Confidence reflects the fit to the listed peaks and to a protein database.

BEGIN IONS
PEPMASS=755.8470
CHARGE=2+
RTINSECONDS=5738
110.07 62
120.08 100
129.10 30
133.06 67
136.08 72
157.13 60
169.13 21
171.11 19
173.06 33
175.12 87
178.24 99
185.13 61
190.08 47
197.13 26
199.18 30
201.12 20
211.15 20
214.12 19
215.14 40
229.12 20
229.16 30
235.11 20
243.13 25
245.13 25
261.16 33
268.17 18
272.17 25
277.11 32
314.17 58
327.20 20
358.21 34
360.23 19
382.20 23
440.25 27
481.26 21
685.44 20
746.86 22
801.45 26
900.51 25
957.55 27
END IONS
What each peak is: 133.06 -> y1 +N; 190.08 -> y2 +G; 277.11 -> y3 +S; 185.13 -> b2 +AL; 314.17 -> b3 +E; 173.06 -> y2-NH3; 157.13 -> a2; 120.08 -> imm. F
Rank 1: ALEIWNSSGEFSGN
Assignment confidence: fairly confident
Calculated monoisotopic mass: 1509.6736 Da; Precursor mass error: +3.9 ppm; Intensity explained: 31%; Cleavages seen: 5 of 13; Measured neutral mass: 1509.679 Da

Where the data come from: In terms of species, the sample is from Moorella thermoacetica ATCC 39073. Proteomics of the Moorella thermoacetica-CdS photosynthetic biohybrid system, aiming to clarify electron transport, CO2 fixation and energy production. Conditions of this sample: strain: ATCC 39073. Peptides were produced with trypsin as the protease. The instrument in this experiment was Orbitrap Fusion Lumos; ions were fragmented by HCD.